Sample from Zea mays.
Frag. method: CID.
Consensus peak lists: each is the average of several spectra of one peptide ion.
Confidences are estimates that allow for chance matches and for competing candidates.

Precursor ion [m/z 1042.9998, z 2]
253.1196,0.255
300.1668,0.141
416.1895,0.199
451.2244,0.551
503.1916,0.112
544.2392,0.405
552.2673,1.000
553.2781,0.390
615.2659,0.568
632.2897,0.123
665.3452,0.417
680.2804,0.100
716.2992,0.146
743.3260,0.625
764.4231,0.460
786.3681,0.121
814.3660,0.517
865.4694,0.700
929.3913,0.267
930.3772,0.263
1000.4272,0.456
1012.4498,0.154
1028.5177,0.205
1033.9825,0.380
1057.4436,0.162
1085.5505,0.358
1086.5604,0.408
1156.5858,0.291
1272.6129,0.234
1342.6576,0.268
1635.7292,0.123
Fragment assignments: b2 = 300.1668, y4 = 451.2244, b4 = 544.2392, y5 = 552.2673, y5 isotope = 553.2781, b5 = 615.2659, y6 = 665.3452, b6 = 743.3260, y7 = 764.4231, a7 = 786.3681, b7 = 814.3660, y8 = 865.4694, b8 = 929.3913, b9 = 1000.4272, y9 = 1028.5177, parent-H2O++ = 1033.9825, b10 = 1057.4436, y10 = 1085.5505, y10 isotope = 1086.5604, y11 = 1156.5858, y13 = 1342.6576
First choice: LWDEAQADAGYTVLTPTPH [firm]
PTMs: none
Formula: C94H137N23O31
Share of listed intensity explained: 84%
Bonds covered: 13 of 18
Order not fixed by the main ion series: L1-W2, D3-E4, P16-H19